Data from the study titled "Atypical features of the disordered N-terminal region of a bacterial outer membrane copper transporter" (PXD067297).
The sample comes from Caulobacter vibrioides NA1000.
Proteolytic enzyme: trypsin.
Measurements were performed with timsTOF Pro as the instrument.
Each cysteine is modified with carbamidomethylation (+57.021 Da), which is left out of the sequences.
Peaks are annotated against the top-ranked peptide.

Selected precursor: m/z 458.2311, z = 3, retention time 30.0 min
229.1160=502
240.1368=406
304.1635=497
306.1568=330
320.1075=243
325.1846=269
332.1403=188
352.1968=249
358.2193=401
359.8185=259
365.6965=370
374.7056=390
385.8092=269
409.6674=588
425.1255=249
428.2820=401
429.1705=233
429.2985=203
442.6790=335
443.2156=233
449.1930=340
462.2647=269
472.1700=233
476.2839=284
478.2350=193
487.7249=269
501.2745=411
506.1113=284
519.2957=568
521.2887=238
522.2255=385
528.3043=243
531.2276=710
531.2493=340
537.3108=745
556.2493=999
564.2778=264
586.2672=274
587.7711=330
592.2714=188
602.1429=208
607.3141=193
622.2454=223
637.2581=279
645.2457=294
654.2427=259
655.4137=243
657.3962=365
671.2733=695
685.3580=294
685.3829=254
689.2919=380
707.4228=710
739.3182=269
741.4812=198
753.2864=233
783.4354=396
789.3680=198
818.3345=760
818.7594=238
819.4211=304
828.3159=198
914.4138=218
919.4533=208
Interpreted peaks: 304.1635 is y2, 409.6674 is y6²⁺, 487.7249 is y8²⁺, 522.2255 is y9-H2O²⁺, 531.2276 is y9²⁺, 556.2493 is y4, 587.7711 is y10²⁺, 654.2427 is y5-NH3, 671.2733 is y5, 818.3345 is y6
Candidate: VVLSGVFDHDRE
Probability correct: 0.99
Could also be: none found
Precursor mass error: -5.0 ppm; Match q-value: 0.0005; From protein: SURF1-like protein (CCNA_01847, A0A0H3CAG2); Protein positions: 74-85; Measured neutral mass: 1371.671 Da